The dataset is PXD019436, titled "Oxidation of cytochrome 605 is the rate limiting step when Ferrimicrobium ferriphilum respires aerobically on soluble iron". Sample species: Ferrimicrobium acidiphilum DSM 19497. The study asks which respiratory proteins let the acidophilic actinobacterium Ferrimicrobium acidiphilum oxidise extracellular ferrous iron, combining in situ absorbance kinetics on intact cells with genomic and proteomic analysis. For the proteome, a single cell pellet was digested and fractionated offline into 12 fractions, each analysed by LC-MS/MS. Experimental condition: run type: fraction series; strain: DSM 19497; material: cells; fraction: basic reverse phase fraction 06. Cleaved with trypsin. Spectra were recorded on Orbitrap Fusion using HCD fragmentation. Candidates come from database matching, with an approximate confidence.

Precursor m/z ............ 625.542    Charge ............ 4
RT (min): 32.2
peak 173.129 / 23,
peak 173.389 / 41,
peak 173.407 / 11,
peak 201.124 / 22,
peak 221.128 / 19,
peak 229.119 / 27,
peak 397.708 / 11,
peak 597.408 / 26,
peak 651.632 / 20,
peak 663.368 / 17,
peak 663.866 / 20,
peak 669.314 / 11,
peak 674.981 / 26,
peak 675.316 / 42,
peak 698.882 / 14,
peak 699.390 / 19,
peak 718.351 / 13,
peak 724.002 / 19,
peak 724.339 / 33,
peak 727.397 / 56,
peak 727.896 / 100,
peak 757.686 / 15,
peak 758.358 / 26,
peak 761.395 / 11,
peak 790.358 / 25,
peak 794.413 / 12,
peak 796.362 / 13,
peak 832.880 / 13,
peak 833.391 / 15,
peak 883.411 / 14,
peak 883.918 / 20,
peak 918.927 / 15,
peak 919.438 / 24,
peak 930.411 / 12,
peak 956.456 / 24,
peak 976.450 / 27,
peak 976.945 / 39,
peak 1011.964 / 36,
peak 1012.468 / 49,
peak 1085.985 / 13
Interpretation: IDTFADATDDHQWIHVDTEAAK 90%
PTMs: none
Matched intensity: 41%
Cleavages seen: 7 of 21
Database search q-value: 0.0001
From protein: Putative enoyl-CoA hydratase 1 (FEAC_13640, A0A0D8FX69)
Residues: 32-53
Taxon: Ferrimicrobium acidiphilum
Neutral mass: 2498.139 Da
Peak labels: a2 201.124, b2 229.119, y18^3 674.981, y18^3 isotope 675.316, y19^3 724.002, y19^3 isotope 724.339, y20^3 757.686, y14^2 832.880, y15^2 883.411, y15^2 isotope 883.918, y16^2 918.927, y17^2 976.450, y17^2 isotope 976.945, y18^2 1011.964, y18^2 isotope 1012.468